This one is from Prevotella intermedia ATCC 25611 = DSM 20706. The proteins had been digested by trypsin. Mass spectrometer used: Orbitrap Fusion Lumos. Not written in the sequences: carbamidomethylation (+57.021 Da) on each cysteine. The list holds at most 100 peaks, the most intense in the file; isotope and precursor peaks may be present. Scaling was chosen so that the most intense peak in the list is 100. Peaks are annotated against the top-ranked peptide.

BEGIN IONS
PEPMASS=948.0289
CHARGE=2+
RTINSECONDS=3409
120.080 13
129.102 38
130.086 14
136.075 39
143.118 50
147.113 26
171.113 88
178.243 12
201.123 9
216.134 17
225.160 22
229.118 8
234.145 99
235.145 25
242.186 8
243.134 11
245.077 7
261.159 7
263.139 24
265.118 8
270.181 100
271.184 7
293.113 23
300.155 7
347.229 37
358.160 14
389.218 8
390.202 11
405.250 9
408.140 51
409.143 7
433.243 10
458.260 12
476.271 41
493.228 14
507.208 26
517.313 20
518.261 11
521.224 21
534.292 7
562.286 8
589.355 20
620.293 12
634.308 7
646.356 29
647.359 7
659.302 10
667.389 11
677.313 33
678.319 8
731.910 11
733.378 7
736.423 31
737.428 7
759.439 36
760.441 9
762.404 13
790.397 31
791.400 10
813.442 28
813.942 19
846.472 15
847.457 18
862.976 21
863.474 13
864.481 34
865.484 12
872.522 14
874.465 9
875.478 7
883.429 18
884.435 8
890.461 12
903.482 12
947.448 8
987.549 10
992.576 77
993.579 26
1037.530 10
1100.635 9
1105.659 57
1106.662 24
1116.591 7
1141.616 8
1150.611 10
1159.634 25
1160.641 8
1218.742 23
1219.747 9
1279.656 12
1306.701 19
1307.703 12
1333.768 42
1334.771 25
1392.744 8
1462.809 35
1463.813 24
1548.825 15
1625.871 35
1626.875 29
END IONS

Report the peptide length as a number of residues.
The peptide is 16 residues long.

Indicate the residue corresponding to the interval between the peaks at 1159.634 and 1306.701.
The interval measures 147.067 and matches phenylalanine (F), residue mass 147.068.

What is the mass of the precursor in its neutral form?
Result 1894.043 Da; calc: (m/z − 1.00728) × 2.

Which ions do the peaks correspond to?
120.080 imm(F) | 129.102 y1-H2O+ | 130.086 y1-NH3+ | 136.075 imm(Y) | 143.118 a2+ | 147.113 y1+ | 171.113 b2+ | 201.123 IS internal | 216.134 y2-H2O+ | 229.118 DI internal | 234.145 y2+ | 235.145 VY-CO internal | 242.186 a3+ | 243.134 IE internal | 245.077 ED internal | 261.159 FI internal | 263.139 VY internal | 265.118 YE-CO internal | 270.181 b3+ | 271.184 b3+ M+1 | 293.113 YE internal | 347.229 y3+ | 358.160 EDI internal | 389.218 QFI internal | 390.202 FIE internal | 405.250 a4+ | 408.140 YED internal | 409.143 YED internal M+1 | 433.243 b4+ | 458.260 y4-H2O+ | 476.271 y4+ | 507.208 VYED internal | 517.313 IKQF internal | 518.261 QFIE internal | 521.224 YEDI internal | 534.292 a5+ | 562.286 b5+ | 589.355 y5+ | 659.302 b6-H2O+ | 667.389 y11++ | 677.313 b6+ | 678.319 b6+ M+1 | 731.910 y12++ | 736.423 y6+ | 737.428 y6+ M+1 | 762.404 a7+ | 790.397 b7+ | 791.400 b7+ M+1 | 813.442 y13++ | 813.942 y13++ M+1 | 846.472 y7-H2O+ | 847.457 y7-NH3+ | 862.976 y14++ | 863.474 y14++ M+1 | 864.481 y7+ | 865.484 y7+ M+1 | 903.482 b8+ | 992.576 y8+ | 993.579 y8+ M+1 | 1105.659 y9+ | 1106.662 y9+ M+1 | 1141.616 b10-H2O+ | 1159.634 b10+ | 1160.641 b10+ M+1 | 1218.742 y10+ | 1219.747 y10+ M+1 | 1306.701 b11+ | 1307.703 b11+ M+1 | 1333.768 y11+ | 1334.771 y11+ M+1 | 1462.809 y12+ | 1463.813 y12+ M+1 | 1548.825 b13+ | 1625.871 y13+ | 1626.875 y13+ M+1

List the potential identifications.
GIVYEDIIKQFIEISK (confidence 0.99)